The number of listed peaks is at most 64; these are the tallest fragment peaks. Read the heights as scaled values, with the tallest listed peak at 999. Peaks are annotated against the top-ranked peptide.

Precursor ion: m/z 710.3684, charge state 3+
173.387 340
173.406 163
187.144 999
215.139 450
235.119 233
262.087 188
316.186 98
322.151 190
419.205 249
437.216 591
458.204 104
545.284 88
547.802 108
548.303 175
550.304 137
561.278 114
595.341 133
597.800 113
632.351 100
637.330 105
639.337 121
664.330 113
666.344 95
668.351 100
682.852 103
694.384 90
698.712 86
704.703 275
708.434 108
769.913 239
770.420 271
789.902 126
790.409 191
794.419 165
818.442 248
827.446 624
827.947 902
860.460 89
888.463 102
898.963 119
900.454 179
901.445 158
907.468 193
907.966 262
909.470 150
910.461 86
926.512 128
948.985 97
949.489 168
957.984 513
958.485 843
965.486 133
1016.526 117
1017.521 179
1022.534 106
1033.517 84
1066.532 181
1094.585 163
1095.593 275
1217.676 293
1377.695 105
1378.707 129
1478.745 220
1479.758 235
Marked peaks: 437.22 [y4] | 550.30 [y5] | 794.42 [y7] | 1022.53 [y9] | 632.35 [y11 2+] | 827.45 [y15 2+] | 907.47 [y16 2+] | 957.98 [y17 2+] | 215.14 [b2] | 316.19 [b3] | 668.35 [b12 2+] | 790.41 [b14 2+] | 322.15 [y3-H2O] | 419.21 [y4-H2O] | 769.91 [y14-H2O 2+] | 818.44 [y15-H2O 2+] | 948.99 [y17-H2O 2+] | 458.20 [b4-H2O] | 545.28 [b10-H2O 2+] | 187.14 [a2] | 704.70 [prec-NH3 3+] | 235.12 [int PH] | 262.09 [int TC[Carbamidomethyl]] | 770.42 [y14-H2O 2+ M+1] | 827.95 [y15 2+ M+1] | 907.97 [y16 2+ M+1] | 949.49 [y17-H2O 2+ M+1] | 958.49 [y17 2+ M+1]
Best match: TLTC[Carbamidomethyl]PVGHLQLDMLLPHSP
How sure: good
Lower-ranked matches: nothing close
Calculated mass: 2128.0809 Da
Error: +1.2 ppm
Protein: AsnC family protein (FEAC_15840, A0A0D8FTP6)
Taxon: Ferrimicrobium acidiphilum

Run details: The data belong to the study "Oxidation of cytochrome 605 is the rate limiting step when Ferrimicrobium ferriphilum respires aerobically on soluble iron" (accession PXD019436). Sampled organism(s): Ferrimicrobium acidiphilum DSM 19497. Experimental condition: run type: fraction series; strain: DSM 19497; material: cells; fraction: basic reverse phase fraction 03. Digestion enzyme: trypsin. The instrument in this experiment was Orbitrap Fusion; ions were fragmented by HCD.